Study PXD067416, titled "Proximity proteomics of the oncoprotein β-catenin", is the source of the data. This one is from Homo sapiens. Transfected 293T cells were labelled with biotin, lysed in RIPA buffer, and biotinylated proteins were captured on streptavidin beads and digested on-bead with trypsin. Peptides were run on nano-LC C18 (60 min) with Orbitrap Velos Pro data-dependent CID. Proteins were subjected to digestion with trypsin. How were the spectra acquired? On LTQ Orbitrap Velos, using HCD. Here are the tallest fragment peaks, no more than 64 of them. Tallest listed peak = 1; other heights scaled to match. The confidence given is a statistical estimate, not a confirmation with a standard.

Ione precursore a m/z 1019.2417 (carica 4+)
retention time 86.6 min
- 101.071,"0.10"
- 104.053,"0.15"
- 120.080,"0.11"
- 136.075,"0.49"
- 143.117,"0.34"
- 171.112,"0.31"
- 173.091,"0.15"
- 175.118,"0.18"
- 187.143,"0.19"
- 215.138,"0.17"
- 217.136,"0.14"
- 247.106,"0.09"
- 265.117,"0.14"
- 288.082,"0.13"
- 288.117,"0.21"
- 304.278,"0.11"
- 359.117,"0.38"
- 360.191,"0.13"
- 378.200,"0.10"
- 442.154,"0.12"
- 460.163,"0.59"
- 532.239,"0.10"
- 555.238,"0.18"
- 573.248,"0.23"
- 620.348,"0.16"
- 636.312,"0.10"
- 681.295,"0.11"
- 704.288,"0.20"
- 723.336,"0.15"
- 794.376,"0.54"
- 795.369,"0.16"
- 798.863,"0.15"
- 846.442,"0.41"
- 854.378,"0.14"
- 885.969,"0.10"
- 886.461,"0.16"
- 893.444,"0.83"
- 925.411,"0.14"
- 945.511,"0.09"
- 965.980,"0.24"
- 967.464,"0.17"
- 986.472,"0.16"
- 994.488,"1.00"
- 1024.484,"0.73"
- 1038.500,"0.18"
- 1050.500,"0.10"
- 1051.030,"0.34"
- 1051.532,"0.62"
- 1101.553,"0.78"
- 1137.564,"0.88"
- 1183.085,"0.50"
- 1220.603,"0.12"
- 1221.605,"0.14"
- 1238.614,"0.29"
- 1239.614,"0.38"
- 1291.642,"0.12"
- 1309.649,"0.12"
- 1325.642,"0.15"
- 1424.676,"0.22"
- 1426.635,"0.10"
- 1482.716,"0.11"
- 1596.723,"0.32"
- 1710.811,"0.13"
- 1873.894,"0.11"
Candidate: VASGNDHLVMLTADGDLYTLGC(+57.02)GEQGQLGRVPELFANR
Confidence: fairly high, 90%
Mods: carbamidomethylation on C22
Chemical formula: C174H277N51O58S2
Theoretical neutral mass: 4072.9735 Da
Bonds covered: 20 of 37
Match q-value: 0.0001
Source protein: Regulator of chromosome condensation (RCC1, P18754)
Order not fixed by the main ion series: V1-A2, S3-H7, G15-D16, G23-R30, P32-E33, L34-N37
Labelled peaks: 175.118 -> y1 | 620.348 -> y5 | 846.442 -> y7 | 945.511 -> y8 | 885.969 -> y16^2 | 965.980 -> y17^2 | 994.488 -> y18^2 | 1051.030 -> y19^2 | 1101.553 -> y20^2 | 1183.085 -> y21^2 | 1325.642 -> y24^2 | 171.112 -> b2 | 681.295 -> b7 | 794.376 -> b8 | 893.444 -> b9 | 1024.484 -> b10 | 1137.564 -> b11 | 1238.614 -> b12 | 1309.649 -> b13 | 1424.676 -> b14 | 1596.723 -> b16 | 798.863 -> b16^2 | 1220.603 -> b12-H2O | 1291.642 -> b13-H2O | 143.117 -> a2 | 173.091 -> internal-TA | 187.143 -> internal-LT-CO | 215.138 -> internal-LT | 247.106 -> internal-YT-H2O | 265.117 -> internal-YT | 288.082 -> internal-DGD | 288.117 -> internal-TAD | 359.117 -> internal-ADGD | 360.191 -> internal-LYT-H2O | 378.200 -> internal-LYT | 101.071 -> Q immonium | 104.053 -> M immonium | 120.080 -> F immonium | 136.075 -> Y immonium | 1051.532 -> y19^2 iso1 | 1221.605 -> b12-H2O iso1 | 1239.614 -> b12 iso1